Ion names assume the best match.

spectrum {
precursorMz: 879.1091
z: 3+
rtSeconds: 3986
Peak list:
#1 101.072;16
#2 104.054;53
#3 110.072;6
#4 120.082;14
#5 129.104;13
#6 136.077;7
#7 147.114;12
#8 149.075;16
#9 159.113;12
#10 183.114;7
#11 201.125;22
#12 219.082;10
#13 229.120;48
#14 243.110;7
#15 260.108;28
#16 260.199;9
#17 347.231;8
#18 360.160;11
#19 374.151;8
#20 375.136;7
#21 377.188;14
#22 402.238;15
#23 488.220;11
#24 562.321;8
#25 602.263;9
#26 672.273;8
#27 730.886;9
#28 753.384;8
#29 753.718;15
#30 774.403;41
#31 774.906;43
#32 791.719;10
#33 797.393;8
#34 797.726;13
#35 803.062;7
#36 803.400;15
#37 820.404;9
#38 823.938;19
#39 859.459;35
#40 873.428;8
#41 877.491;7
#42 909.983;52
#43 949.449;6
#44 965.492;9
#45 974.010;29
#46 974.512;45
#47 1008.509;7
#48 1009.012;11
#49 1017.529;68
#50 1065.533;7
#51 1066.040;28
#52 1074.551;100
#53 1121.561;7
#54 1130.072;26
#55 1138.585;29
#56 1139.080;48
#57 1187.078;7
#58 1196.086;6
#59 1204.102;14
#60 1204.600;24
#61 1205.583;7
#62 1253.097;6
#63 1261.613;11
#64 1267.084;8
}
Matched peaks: 147.114 -> y1 +K; 260.199 -> y2 +L; 347.231 -> y3 +S; 562.321 -> y5 +NT; 820.404 -> y7 +EE; 949.449 -> y8 +E; 730.886 -> y12^2+; 774.403 -> y13^2+ +S; 823.938 -> y14^2+ +V; 859.459 -> y15^2+ +A; 909.983 -> y16^2+ +T; 974.010 -> y17^2+ +Q; 1017.529 -> y18^2+ +S; 1074.551 -> y19^2+ +N; 1138.585 -> y20^2+ +Q; 1204.102 -> y21^2+ +M; 1261.613 -> y22^2+ +D; 229.120 -> b2 +LD; 360.160 -> b3 +M; 488.220 -> b4 +Q; 602.263 -> b5 +N; 129.104 -> y1-H2O; 965.492 -> y17-NH3^2+; 1009.012 -> y18-NH3^2+; 1065.533 -> y19-H2O^2+; 1066.040 -> y19-NH3^2+; 1130.072 -> y20-NH3^2+; 1253.097 -> y22-NH3^2+; 672.273 -> b6-NH3; 201.125 -> a2; 873.428 -> parent-NH3^3+; 243.110 -> int QN; 260.108 -> int MQ; 374.151 -> int MQN; 375.136 -> int DMQ; 101.072 -> imm. Q; 104.054 -> imm. M; 774.906 -> y13^2+ M+1; 974.512 -> y17^2+ M+1; 1139.080 -> y20^2+ M+1; 1204.600 -> y21^2+ M+1
Proposed peptide: LDMQNSQTAVSLRELEEENTSLK (prob. 99%)
Bonds covered: 17 of 22
Taxon: Homo sapiens
Order not fixed by the main ion series: L12-L15, N19-T20

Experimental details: The biological source of the sample is Homo sapiens. Protease: trypsin. MS/MS fragmentation: HCD.